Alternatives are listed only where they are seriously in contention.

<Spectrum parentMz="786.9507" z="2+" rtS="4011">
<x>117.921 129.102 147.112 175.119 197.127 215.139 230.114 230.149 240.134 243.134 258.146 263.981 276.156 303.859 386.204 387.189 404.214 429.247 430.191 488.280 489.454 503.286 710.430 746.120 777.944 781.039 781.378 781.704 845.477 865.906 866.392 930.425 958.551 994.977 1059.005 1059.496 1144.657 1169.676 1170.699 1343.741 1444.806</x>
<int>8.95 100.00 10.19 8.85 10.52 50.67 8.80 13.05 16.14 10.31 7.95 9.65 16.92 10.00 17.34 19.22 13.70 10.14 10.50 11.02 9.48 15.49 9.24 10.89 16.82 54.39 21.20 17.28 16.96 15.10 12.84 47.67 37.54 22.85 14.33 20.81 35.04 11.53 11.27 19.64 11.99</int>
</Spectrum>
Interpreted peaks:
147.11	y1 +K
276.16	y2 +E
404.21	y3 +Q
503.29	y4 +V
845.48	y7 +TQL
958.55	y8 +L
1144.66	y10 +SV
1343.74	y13 +AGA
1444.81	y14 +T
230.15	b2 +KT
429.25	b5 +AGA
1169.68	b12
129.10	y1-H2O
258.15	y2-H2O
386.20	y3-H2O
387.19	y3-NH3
710.43	b8-H2O
777.94	p-H2O++
230.11	TAG internal
Peptide: KTAGASVLTQLVQEK, 0.99
PTMs: none; Elemental formula: C68H121N19O23; Protein match: Foldase protein PrsA (prsA, P24327); Position in protein: 47-61; Organism: Bacillus subtilis; Precursor neutral mass: 1571.887 Da; Order not shown by the fragments: A3-A5, S6-V7, T9-L11

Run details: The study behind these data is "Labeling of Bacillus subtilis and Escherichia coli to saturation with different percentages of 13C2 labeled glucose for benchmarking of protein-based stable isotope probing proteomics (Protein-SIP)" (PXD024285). The study covers Escherichia coli and Bacillus subtilis subsp. subtilis 6051-HGW. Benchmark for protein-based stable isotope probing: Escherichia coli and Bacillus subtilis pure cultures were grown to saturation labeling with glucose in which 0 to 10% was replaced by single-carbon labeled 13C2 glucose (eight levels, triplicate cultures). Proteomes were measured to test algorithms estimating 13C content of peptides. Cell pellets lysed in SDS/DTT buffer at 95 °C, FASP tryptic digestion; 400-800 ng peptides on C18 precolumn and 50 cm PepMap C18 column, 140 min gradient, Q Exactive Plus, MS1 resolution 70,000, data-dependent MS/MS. Sample conditions: strain: ATCC 6051; material: cells; medium: Bacillus minimal medium with glucose; treatment: glucose-2-13C labeling; dose: 0% 13C2 glucose (natural abundance). The protease here was trypsin. The measurements used Q Exactive Plus as the mass spectrometer and HCD for fragmentation.